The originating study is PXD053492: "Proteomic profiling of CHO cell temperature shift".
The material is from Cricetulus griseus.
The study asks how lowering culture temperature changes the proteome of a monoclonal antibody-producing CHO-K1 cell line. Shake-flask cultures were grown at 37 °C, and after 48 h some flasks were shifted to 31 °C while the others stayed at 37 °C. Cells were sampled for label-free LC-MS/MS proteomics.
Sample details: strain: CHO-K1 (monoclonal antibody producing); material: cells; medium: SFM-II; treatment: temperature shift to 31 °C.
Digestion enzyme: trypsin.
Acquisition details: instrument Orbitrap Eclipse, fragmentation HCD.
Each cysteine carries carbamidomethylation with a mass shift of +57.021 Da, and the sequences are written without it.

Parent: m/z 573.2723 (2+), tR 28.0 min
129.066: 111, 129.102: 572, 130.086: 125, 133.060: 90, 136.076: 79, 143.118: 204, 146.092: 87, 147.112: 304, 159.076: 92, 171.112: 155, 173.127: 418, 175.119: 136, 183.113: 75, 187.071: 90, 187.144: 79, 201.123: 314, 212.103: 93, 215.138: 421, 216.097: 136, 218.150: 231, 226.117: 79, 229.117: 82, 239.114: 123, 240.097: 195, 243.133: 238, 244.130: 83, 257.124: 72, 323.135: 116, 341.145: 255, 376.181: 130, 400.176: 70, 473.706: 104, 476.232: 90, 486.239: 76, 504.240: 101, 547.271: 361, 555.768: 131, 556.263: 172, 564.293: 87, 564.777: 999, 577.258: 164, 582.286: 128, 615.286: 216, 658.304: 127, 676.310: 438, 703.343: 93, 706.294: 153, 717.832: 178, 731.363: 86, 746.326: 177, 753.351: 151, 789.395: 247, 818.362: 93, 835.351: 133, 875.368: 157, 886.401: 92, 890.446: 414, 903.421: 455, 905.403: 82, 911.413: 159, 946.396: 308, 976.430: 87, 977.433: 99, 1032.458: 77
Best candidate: LEGDNIQDKN (probable, 85%)
Monoisotopic mass: 1144.5360 Da | Mass error: -5.2 ppm | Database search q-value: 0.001 | Stretches of unproven order: G3-D4, N5-I6, D8-K9
Assignments: {"133.060": "y1+", "215.138": "a2+", "243.133": "b2+", "244.130": "y2-NH3+", "376.181": "y3+", "504.240": "y4+", "731.363": "y6+", "903.421": "y8+", "1032.458": "y9+"}